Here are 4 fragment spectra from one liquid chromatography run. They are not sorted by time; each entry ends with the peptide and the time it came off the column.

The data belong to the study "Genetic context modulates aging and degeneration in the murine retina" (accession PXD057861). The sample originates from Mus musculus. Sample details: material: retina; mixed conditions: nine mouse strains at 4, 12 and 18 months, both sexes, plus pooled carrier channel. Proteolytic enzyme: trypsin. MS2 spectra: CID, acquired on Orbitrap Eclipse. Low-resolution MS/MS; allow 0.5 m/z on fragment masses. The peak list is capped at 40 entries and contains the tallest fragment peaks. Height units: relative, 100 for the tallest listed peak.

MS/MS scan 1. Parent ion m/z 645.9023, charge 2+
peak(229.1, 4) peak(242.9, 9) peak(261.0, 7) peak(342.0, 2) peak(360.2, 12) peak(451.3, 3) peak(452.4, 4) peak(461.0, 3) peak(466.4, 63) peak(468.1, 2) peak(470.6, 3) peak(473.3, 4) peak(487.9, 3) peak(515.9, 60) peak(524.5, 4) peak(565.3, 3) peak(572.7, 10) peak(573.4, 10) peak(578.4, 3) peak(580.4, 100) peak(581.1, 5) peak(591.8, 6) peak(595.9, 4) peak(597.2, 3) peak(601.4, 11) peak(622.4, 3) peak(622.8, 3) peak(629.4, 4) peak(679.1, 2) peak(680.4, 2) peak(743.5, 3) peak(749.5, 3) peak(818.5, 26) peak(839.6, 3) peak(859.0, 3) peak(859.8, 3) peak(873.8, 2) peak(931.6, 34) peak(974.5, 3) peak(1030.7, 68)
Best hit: (tmtpro)-FLGPVIVEI
Match confidence: 0.99
Ion assignments: {"360.2": "y3+ +VEI", "473.3": "y4+ +I", "839.6": "y8+", "452.4": "b1+ +(tmtpro)-F", "565.3": "b2+ +L", "622.4": "b3+ +G", "818.5": "b5+ +PV", "931.6": "b6+ +I", "1030.7": "b7+ +V"}
RT (min): 148.4

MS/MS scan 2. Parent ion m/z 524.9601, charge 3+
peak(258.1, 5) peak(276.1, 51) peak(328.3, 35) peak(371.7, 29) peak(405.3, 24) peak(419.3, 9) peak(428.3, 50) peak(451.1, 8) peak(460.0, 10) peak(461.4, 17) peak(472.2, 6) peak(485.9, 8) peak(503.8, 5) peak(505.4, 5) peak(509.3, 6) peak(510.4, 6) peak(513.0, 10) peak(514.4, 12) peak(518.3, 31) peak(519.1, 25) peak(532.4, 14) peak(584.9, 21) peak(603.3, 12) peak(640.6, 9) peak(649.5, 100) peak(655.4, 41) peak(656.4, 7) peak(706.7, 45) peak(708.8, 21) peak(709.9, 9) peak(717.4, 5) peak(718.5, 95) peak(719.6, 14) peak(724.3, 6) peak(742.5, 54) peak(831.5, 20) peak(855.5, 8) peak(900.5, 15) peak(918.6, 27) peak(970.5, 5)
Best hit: (tmtpro)-GVAADLSHIETR
Match confidence: 0.99
Ion assignments: {"276.1": "y2+ +TR", "405.3": "y3+ +E", "518.3": "y4+ +I", "655.4": "y5+ +H", "328.3": "y5++", "742.5": "y6+ +S", "855.5": "y7+ +L", "428.3": "y7++", "970.5": "y8+ +D", "485.9": "y8++", "461.4": "b2+ +(tmtpro)-GV", "532.4": "b3+ +A", "603.3": "b4+ +A", "718.5": "b5+ +D", "831.5": "b6+ +L", "918.6": "b7+ +S", "460.0": "b7++", "584.9": "b9++ +HI", "649.5": "b10++ +E", "258.1": "y2-H2O+", "724.3": "y6-H2O+", "419.3": "y7-H2O++", "514.4": "b3-H2O+", "900.5": "b7-H2O+", "640.6": "b10-H2O++", "371.7": "y6++ or y10+++", "656.4": "y5+ isotope", "719.6": "b5+ isotope"}
RT (min): 58.9

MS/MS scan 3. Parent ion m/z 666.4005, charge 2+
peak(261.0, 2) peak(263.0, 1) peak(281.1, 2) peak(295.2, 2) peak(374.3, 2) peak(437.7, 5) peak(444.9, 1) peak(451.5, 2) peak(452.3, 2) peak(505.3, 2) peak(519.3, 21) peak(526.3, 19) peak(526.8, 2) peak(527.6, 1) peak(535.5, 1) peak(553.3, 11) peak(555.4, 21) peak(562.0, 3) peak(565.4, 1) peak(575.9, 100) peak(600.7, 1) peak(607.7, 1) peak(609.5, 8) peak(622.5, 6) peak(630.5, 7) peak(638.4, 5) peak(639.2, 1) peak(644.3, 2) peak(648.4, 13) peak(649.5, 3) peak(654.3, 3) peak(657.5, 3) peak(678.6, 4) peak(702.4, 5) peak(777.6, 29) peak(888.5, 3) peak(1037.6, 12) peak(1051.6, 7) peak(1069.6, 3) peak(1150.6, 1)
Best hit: (tmtpro)-VLLFPYLY
Match confidence: 0.98
Ion assignments: {"295.2": "y2+ +LY", "555.4": "y4+ +PY", "702.4": "y5+ +F", "630.5": "b3+ +(tmtpro)-VLL", "777.6": "b4+ +F", "1037.6": "b6+ +PY", "657.5": "precursor-H2O++"}
RT (min): 153.0

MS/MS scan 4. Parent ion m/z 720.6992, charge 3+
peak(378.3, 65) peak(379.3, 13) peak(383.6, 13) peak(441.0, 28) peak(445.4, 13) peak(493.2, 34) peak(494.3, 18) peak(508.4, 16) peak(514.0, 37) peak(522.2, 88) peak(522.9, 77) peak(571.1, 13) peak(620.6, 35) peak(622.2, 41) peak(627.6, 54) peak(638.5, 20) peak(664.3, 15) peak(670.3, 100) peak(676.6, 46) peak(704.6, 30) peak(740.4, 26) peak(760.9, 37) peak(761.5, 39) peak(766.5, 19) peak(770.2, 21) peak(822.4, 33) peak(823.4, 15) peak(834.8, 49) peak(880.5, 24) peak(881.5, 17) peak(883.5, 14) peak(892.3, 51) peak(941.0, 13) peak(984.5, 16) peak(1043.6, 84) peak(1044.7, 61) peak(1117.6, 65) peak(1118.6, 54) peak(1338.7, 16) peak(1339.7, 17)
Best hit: (tmtpro)-SFVQNYPVVSIEDPFD
Match confidence: 0.99
Ion assignments: {"378.3": "y3+ +PFD", "493.2": "y4+ +D", "622.2": "y5+ +E", "822.4": "y7+ +SI", "1117.6": "y10+ +PVV", "638.5": "b3+ +(tmtpro)-SFV", "766.5": "b4+ +Q", "880.5": "b5+ +N", "441.0": "b5++", "1043.6": "b6+ +Y", "571.1": "b7++ +P", "620.6": "b8++ +V", "1338.7": "b9+ +V", "670.3": "b9++", "770.2": "b11++ +SI", "834.8": "b12++ +E", "892.3": "b13++ +D", "704.6": "b10-H2O++", "760.9": "b11-H2O++", "379.3": "y3+ isotope", "823.4": "y7+ isotope", "881.5": "b5+ isotope", "1044.7": "b6+ isotope", "1118.6": "y10+ isotope"}
RT (min): 138.4